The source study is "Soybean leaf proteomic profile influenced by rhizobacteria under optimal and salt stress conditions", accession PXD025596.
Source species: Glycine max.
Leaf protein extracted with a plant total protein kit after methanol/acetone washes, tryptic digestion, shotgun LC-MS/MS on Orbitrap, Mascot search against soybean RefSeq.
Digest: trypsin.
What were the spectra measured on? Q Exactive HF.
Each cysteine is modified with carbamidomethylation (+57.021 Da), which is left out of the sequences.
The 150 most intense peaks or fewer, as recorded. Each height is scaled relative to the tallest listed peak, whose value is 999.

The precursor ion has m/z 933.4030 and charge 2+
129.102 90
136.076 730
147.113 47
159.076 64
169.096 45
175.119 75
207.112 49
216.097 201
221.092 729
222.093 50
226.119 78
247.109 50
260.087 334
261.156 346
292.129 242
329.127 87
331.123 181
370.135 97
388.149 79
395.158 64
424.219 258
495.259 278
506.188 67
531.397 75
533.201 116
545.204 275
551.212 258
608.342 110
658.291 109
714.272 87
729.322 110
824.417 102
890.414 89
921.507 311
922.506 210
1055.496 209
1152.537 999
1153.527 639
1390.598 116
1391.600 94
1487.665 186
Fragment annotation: 147.11 is y1+ +K, 261.16 is y2+ +N, 424.22 is y3+ +Y, 495.26 is y4+ +A, 608.34 is y5+ +L, 824.42 is y7+ +TD, 1055.50 is y9+ +AC, 1152.54 is y10+ +P, 1487.67 is y13+ +GDY, 221.09 is b2+ +YG, 292.13 is b3+ +A, 551.21 is b6+ +SGD, 714.27 is b7+ +Y, 129.10 is y1-H2O+, 533.20 is b6-H2O+, 159.08 is internal AS, 169.10 is internal PA, 216.10 is internal GAS, 260.09 is internal SGD, 329.13 is internal PAC, 331.12 is internal ASGD, 545.20 is internal PACTD, 658.29 is internal PACTDL, 136.08 is imm. Y, 222.09 is b2+ M+1
Best match: YGASGDYPACTDLAYNK (confidence 99%)
Modifications: only the fixed ones
Matched intensity: 74%
Bond coverage: 12 of 16
Measured neutral mass: 1864.791 Da